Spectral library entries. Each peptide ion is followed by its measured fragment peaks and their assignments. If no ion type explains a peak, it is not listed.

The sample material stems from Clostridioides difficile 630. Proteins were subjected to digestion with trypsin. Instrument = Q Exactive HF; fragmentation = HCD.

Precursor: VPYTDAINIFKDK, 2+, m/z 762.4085
120.081 210 Imm-F
129.103 529 y1-H2O
130.086 90 y1-NH3
136.076 633 Imm-Y
147.113 252 y1
169.134 587 a2
197.129 670 b2
228.134 52 IN internal
233.129 850 PY-CO internal
261.123 463 PY internal
262.140 388 y2
276.170 99 FK internal
362.172 102 PYT internal
372.227 49 y3-H2O
390.237 340 y3
477.200 299 PYTD internal
537.306 471 y4
548.233 81 PYTDA internal
576.268 56 b5
650.393 65 y5
664.347 185 y11++
703.867 266 y12-H2O++
712.875 568 y12++
764.434 411 y6
877.514 238 y7
948.555 404 y8
1063.575 431 y9
1147.606 49 y10-NH3
1164.630 999 y10
1327.691 648 y11
1424.740 90 y12
Assignment confidence: very strong

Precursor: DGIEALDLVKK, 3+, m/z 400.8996
102.055 173 Imm-E
129.103 999 y1-H2O
130.087 320 y1-NH3
145.061 209 a2
147.113 448 y1
155.045 56 b2-H2O
173.056 161 b2
173.092 307 EA-CO internal
183.076 150 EA-H2O internal
201.088 99 EA internal
201.123 196 LD-CO internal
215.140 96 IE-CO internal
228.171 221 VK internal
229.118 371 LD internal
243.134 81 IE internal
257.197 87 y2-H2O
258.145 56 a3
275.208 598 y2
300.156 85 GIE internal
328.189 52 DLV internal
358.239 210 y6++
374.277 296 y3
441.271 50 LDLV internal
449.276 513 y8-H2O++
458.280 48 y8++
487.361 497 y4
584.378 66 y5-H2O
602.387 779 y5
715.474 362 y6
786.504 166 y7
915.550 69 y8
Assignment confidence: very strong

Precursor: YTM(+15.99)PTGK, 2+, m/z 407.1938
129.103 250 y1-H2O
130.087 128 y1-NH3
136.076 999 Imm-Y
147.113 224 y1
171.113 23 PT-CO internal
181.097 49 PT-H2O internal
186.124 25 y2-H2O
199.108 23 PT internal
204.135 124 y2
237.124 149 a2
245.096 21 M(+15.99)P internal
247.108 20 b2-H2O
249.090 44 TM(+15.99) internal
265.118 55 b2
275.140 22 y5++
287.173 28 y3-H2O
293.663 20 y6-CH4SO++
305.183 73 y3
325.663 26 y6++
375.196 23 precursor-CH4SO++
384.224 76 y4-H2O
394.145 30 b3-H2O
402.235 449 y4
485.272 112 y5-CH4SO
531.261 22 y5-H2O
549.271 139 y5
586.323 117 y6-CH4SO
632.309 11 y6-H2O
650.319 167 y6
Assignment confidence: very strong

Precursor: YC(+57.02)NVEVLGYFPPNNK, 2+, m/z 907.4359
120.081 152 Imm-F
129.102 97 y1-H2O
136.076 330 Imm-Y
261.154 51 y2
324.102 243 b2
438.144 76 b3
472.253 77 y4
537.211 49 b4
552.283 65 y5-NH3
569.304 999 y5
716.373 155 y6
936.461 166 y8
1049.557 140 y9
1277.674 62 y11
Assignment confidence: very strong

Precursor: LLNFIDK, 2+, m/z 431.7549
120.081 137 Imm-F
129.103 200 y1-H2O
130.087 152 y1-NH3
147.113 224 y1
199.181 999 a2
227.175 173 b2
228.134 161 LN internal
233.166 26 FI-CO internal
234.124 368 NF-CO internal
244.130 55 y2-H2O
261.161 18 FI internal
262.118 231 NF internal
262.141 409 y2
341.220 24 b3
375.205 353 LNF internal
376.189 53 FID internal
490.230 47 NFID internal
522.293 203 y4
619.307 154 y5-NH3
636.336 730 y5
749.420 414 y6
Assignment confidence: strong